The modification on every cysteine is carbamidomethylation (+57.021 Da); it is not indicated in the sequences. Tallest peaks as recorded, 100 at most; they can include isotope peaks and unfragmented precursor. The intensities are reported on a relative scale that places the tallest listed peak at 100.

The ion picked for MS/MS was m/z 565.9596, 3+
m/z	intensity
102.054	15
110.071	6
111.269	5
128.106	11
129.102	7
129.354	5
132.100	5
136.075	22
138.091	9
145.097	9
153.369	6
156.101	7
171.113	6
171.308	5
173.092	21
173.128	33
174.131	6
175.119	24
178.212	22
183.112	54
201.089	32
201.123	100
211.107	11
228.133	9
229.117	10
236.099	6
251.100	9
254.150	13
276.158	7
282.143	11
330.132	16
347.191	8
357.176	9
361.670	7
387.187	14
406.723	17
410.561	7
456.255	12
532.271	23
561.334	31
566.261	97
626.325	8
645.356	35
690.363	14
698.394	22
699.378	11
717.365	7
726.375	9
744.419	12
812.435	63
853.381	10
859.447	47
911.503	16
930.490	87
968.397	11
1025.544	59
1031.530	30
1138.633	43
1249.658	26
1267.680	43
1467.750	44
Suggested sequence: EVAEELNVNHSTVVR
Match probability: 99%
Elemental formula: C71H118N22O26 | Calculated mass: 1694.8588 Da | Precursor mass error: -1.1 ppm | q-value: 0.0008 | Measured neutral mass: 1694.857 Da | Order not fixed by the main ion series: E1-V2, A3-E4, S11-V14
Explained peaks:
102.054 → a1
110.071 → Imm-H
171.113 → internal VA
173.092 → internal AE-CO
175.119 → y1
201.089 → internal AE
201.123 → a2
211.107 → b2-H2O
228.133 → internal LN
229.117 → b2
282.143 → b3-H2O
330.132 → internal AEE
357.176 → internal ELN
406.723 → y7 2+
456.255 → y8 2+
561.334 → y5
698.394 → y6
812.435 → y7
911.503 → y8
1025.544 → y9
1138.633 → y10
1249.658 → y11-H2O
1267.680 → y11
1467.750 → y13

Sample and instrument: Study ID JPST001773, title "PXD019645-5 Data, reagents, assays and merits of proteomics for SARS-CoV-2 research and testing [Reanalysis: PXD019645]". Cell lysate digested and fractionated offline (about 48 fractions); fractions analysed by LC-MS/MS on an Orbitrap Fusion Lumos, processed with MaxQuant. Peptides were generated by digestion with trypsin. The measurements were made on Orbitrap Fusion Lumos.